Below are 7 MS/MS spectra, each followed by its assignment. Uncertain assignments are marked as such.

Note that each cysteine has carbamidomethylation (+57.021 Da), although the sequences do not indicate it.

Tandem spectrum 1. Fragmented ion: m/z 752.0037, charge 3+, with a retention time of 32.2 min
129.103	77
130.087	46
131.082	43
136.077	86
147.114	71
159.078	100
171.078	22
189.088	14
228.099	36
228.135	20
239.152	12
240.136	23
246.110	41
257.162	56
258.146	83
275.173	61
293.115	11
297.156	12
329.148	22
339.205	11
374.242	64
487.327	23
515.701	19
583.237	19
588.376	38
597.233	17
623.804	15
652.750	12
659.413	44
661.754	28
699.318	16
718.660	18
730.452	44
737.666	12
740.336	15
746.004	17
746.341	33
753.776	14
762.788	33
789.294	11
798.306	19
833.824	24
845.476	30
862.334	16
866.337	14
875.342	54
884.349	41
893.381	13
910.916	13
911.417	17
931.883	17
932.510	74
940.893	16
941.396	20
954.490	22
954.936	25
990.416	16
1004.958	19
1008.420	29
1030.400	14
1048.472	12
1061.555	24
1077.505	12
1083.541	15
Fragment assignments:
147.11  y1 +K
275.17  y2 +Q
374.24  y3 +V
487.33  y4 +I
588.38  y5 +T
659.41  y6 +A
730.45  y7 +A
845.48  y8 +D
932.51  y9 +S
1061.56  y10 +E
910.92  y16++
1004.96  y18++ +TS
1048.47  y19++ +S
699.32  y19+++
159.08  b2 +TG
246.11  b3 +S
893.38  b9
1030.40  b10 +D(na)
515.70  b10++
597.23  b11++ +Y
661.75  b12++ +E
762.79  b14++ +SD
798.31  b15++ +A
833.82  b16++ +A
884.35  b17++ +T
940.89  b18++ +I
129.10  y1-H2O
130.09  y1-NH3
257.16  y2-H2O
258.15  y2-NH3
228.10  b3-H2O
329.15  b4-H2O
652.75  b12-H2O++
753.78  b14-H2O++
789.29  b15-H2O++
875.34  b17-H2O++
931.88  b18-H2O++
131.08  a2
746.00  parent-H2O+++
171.08  internal-ST-H2O
189.09  internal-ST
228.14  internal-VQ
293.12  internal-YE
136.08  Y immonium
746.34  parent-H2O+++ M+1
911.42  y16++ M+1
941.40  b18++ M+1
Proposed peptide: TGSTSSKEDDYESDAATIVQK, carrying a sodium ion in place of a proton (+21.982 Da) at an undetermined site (0.90)

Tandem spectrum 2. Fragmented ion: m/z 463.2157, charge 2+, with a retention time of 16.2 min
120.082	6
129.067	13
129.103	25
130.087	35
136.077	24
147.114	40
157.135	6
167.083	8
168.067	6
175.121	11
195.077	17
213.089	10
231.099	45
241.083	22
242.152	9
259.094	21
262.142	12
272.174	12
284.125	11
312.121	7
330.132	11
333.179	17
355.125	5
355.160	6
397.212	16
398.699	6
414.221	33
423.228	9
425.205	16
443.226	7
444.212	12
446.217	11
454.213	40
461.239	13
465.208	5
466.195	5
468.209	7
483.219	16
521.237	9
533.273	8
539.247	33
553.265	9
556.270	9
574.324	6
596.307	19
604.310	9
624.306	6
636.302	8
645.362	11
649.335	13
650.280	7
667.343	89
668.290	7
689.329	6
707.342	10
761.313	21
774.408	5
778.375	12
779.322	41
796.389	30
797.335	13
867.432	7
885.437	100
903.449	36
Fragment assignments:
147.11  y1 +K
284.13  y2 +D(na)
355.16  y3 +A
483.22  y4 +Q
596.31  y5 +L
667.34  y6 +A
796.39  y7 +E
398.70  y7++
259.09  b2 +EE
330.13  b3 +A
779.32  b7
129.10  y1-H2O
130.09  y1-NH3
465.21  y4-H2O
466.20  y4-NH3
649.34  y6-H2O
778.38  y7-H2O
241.08  b2-H2O
312.12  b3-H2O
425.21  b4-H2O
553.27  b5-H2O
624.31  b6-H2O
761.31  b7-H2O
231.10  a2
454.21  parent-H2O++
242.15  internal-LQ
Proposed peptide: EEALQADK and a sodium ion in place of a proton (+21.982 Da), position not fixed by the fragments (0.90)

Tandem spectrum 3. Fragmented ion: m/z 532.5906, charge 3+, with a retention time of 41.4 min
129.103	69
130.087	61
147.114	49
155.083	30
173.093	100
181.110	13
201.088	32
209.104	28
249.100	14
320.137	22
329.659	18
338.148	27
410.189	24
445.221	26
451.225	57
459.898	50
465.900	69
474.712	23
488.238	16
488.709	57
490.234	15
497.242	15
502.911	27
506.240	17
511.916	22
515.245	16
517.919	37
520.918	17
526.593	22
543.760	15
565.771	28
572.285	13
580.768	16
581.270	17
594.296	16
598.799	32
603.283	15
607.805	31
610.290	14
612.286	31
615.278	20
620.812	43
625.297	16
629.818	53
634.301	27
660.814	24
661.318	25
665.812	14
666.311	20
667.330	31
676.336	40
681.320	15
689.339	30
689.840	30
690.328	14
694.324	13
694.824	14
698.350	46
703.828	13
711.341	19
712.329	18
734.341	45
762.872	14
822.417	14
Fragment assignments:
147.11  y1 +K
594.30  y11++
629.82  y12++ +A
698.35  y13++ +H
465.90  y13+++
762.87  y14++ +E
201.09  b2 +AE
338.15  b3 +H
488.71  b9++
580.77  b11++ +LA
129.10  y1-H2O
130.09  y1-NH3
620.81  y12-H2O++
689.34  y13-H2O++
689.84  y13-NH3++
320.14  b3-H2O
615.28  b12-H2O++
665.81  b13-H2O++
173.09  a2
526.59  parent-H2O+++
581.27  b11++ M+1
666.31  b13-H2O++ M+1
Proposed peptide: AEHASSLLELASTTK with a calcium ion in place of two protons (+37.947 Da) (unlocalised) (0.90)

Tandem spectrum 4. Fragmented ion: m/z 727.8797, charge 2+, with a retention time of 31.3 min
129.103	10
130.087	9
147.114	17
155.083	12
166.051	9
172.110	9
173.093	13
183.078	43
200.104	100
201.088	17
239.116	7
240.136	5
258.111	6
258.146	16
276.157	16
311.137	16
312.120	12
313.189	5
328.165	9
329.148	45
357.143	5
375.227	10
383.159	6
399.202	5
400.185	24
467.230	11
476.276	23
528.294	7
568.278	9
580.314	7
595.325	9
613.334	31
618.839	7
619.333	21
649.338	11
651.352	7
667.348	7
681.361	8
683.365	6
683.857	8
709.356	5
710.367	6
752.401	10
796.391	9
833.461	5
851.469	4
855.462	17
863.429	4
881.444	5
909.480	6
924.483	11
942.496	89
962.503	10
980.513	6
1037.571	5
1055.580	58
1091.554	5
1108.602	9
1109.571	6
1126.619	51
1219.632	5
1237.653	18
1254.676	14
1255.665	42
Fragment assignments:
147.11  y1 +K
276.16  y2 +E
375.23  y3 +V
476.28  y4 +T
613.33  y5 +H
855.46  y7 +EL
942.50  y8 +S
1055.58  y9 +L
528.29  y9++
1126.62  y10 +A
1255.67  y11 +Q(deam)
200.10  b2 +AQ
329.15  b3 +Q(deam)
400.19  b4 +A
129.10  y1-H2O
130.09  y1-NH3
258.15  y2-H2O
595.33  y5-H2O
924.48  y8-H2O
1037.57  y9-H2O
1108.60  y10-H2O
1237.65  y11-H2O
619.33  y11-H2O++
683.37  y12-H2O++
683.86  y12-NH3++
183.08  b2-NH3
311.14  b3-H2O
312.12  b3-NH3
383.16  b4-NH3
172.11  a2
173.09  internal-Q(deam)A-CO
201.09  internal-Q(deam)A
239.12  internal-HT
258.11  internal-QQ(deam)
467.23  internal-SELH
Proposed peptide: AQQ(deam)ALSELHTVEK (0.90); or AQ(deam)QALSELHTVEK (0.05)
The doubt is over which residue is modified.
Mods: deamidation on Q3
Calculated mass: 1453.7413 Da
Precursor error: +2.5 ppm
Bond coverage: 10 of 12
Residues whose order the peaks leave open: A1-Q2, E7-L8

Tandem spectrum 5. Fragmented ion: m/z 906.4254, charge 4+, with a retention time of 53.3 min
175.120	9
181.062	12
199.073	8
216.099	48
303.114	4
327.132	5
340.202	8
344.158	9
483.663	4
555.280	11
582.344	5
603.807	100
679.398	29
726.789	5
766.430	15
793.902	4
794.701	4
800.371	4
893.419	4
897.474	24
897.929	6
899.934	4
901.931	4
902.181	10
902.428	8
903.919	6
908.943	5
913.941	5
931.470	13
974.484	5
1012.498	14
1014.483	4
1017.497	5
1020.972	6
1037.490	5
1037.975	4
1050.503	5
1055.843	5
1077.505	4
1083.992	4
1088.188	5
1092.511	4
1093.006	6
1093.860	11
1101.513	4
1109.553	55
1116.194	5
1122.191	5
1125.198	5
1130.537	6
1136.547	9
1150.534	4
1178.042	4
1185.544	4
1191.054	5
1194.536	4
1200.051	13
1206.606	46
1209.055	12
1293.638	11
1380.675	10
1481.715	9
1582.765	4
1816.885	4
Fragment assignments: no ion series assigned
Proposed peptide: unassigned

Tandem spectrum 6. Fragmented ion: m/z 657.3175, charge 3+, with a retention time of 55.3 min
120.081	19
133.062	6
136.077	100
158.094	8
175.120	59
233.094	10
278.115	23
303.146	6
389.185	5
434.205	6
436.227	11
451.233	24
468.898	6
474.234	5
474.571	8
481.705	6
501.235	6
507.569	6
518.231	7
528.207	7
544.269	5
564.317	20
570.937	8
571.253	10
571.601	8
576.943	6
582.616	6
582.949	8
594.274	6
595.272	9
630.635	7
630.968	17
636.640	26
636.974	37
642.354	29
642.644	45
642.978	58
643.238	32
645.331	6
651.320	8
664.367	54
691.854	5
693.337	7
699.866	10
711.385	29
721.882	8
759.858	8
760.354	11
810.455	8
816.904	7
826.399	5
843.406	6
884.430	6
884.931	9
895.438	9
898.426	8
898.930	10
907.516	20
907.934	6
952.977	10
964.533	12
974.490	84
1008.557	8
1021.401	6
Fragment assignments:
175.12  y1 +R
451.23  y3 +FE
564.32  y4 +I
711.39  y5 +F
810.46  y6 +V
907.52  y7 +P
1008.56  y8 +T
664.37  y10++ +YR
721.88  y11++ +D
278.12  b2 +YN
528.21  b4 +LD(na)
643.24  b5 +D
481.71  b7++ +YR
898.43  b14++
158.09  y1-NH3
434.21  y3-NH3
895.44  y14-NH3++
651.32  parent-H2O+++
120.08  F immonium
136.08  Y immonium
898.93  b14++ M+1
Proposed peptide: YNLDDYRTPVFIFER with a sodium ion in place of a proton (+21.982 Da); the site is not settled (0.90)

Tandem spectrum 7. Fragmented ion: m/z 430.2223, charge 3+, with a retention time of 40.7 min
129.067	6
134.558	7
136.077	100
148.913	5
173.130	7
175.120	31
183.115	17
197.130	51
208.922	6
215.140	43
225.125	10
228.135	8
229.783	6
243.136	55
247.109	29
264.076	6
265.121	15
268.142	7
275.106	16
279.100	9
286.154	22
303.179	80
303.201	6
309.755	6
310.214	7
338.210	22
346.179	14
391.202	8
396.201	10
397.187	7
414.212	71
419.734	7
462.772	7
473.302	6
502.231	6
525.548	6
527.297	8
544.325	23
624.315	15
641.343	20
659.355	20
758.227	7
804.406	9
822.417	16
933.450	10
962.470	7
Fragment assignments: no ion series assigned
Proposed peptide: no peptide assigned

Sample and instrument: The proteins had been digested by trypsin. Tandem mass spectra were obtained on Orbitrap Exploris 480 by means of HCD fragmentation.